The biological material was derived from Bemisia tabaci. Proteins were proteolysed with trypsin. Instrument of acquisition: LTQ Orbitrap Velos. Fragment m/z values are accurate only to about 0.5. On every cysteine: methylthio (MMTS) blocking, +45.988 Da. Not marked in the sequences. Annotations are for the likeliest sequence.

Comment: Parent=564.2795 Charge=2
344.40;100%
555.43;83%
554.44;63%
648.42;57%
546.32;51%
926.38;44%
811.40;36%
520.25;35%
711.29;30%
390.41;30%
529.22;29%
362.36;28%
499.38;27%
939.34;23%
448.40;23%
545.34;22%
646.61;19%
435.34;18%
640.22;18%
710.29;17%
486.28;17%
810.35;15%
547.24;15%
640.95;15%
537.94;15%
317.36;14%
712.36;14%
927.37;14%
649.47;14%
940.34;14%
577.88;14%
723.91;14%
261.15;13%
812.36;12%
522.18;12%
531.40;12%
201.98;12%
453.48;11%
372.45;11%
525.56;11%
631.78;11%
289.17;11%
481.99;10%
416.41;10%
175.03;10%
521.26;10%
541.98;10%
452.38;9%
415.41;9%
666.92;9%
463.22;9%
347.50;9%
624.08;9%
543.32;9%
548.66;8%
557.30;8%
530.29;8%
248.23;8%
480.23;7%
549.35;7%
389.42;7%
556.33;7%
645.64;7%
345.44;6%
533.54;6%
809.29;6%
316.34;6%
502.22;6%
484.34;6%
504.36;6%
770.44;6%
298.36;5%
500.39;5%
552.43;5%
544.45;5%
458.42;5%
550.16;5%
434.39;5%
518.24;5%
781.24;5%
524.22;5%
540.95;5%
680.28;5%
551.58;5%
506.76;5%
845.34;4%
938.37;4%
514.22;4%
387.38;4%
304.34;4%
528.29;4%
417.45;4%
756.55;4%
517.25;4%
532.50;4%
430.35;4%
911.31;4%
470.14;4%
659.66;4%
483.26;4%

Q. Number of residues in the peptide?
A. It contains 10 residues.

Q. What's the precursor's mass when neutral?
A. A neutral mass of 1126.544 Da follows from (m/z − 1.00728) × 2.

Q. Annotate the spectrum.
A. 555.43 -> p-H2O++; 648.42 -> y6; 926.38 -> y8; 811.40 -> y7; 448.40 -> y4; 927.37 -> y8 13C; 649.47 -> y6 13C; 812.36 -> y7 13C; 201.98 -> b2; 289.17 -> a3; 463.22 -> b4-NH3; 543.32 -> y5-H2O; 248.23 -> y2; 480.23 -> b4; 781.24 -> b7; 680.28 -> b6; 430.35 -> y4-H2O

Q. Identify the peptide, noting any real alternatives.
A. SNDYSLTVTK
Confidence: confident

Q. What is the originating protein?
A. Neuroglian (BEMITA_LOCUS10690, A0A9P0F7B6), residues 574 to 583.

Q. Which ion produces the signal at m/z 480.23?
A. At m/z 480.23: b4, corresponding to the first 4 residues (SNDY), charge 1+.

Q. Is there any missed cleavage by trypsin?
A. No.

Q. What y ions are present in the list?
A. y2, y4, y6, y7 and y8.